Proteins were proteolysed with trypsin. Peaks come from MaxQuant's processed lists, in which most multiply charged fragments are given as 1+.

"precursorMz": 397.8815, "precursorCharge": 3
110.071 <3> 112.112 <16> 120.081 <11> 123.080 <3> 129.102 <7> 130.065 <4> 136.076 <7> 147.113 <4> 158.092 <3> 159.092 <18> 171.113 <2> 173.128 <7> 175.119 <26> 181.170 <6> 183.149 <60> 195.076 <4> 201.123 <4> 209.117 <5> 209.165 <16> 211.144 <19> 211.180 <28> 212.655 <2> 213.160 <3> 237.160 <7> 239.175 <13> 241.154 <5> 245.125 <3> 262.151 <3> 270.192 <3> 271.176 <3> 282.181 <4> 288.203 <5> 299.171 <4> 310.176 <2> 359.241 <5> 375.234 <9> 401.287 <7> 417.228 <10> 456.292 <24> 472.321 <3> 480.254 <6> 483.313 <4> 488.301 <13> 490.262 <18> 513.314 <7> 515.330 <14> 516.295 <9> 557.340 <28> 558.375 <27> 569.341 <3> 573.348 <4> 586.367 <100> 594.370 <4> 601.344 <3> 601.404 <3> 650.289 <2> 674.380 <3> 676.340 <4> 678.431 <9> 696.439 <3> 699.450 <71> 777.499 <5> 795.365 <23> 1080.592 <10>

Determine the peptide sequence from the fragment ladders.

The precursor has m/z 397.8815 and charge 3+, which gives a neutral mass of 1190.623 Da.

Beginning at water plus a proton (19.018), read the y ions from the C-terminus:
y1 175.119: +156.101 = R
y2 262.151: +87.032 = S
y3 375.234: +113.083 = L/I
y4 490.262: +115.028 = D
y5 676.340: +186.078 = W
From the end of the y ladder to the whole peptide (MH+): 515.29 = an unresolved gap

b ladder, read from the N-terminal end, beginning with a proton (1.007):
b2 270.192: +269.185 = a mass that would fit L/I + R
b3 417.228: +147.036 = M(+15.99)
b4 516.295: +99.067 = V

Together the steps give [gap 269.185]M(ox)VWDLSR, with each open stretch written as its mass. Each L may be isoleucine.

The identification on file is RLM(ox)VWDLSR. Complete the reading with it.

269.185 = RL (calculated 269.185)
Calculated mass 1190.623 Da; observed 1190.623 Da.

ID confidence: high
Fragment matches:
158.092 y1-NH3
159.092 Imm-W
175.119 y1
209.117 b3^2
245.125 y2-NH3
262.151 y2
270.192 b2
375.234 y3
417.228 b3
488.301 a4
490.262 y4
516.295 b4
676.340 y5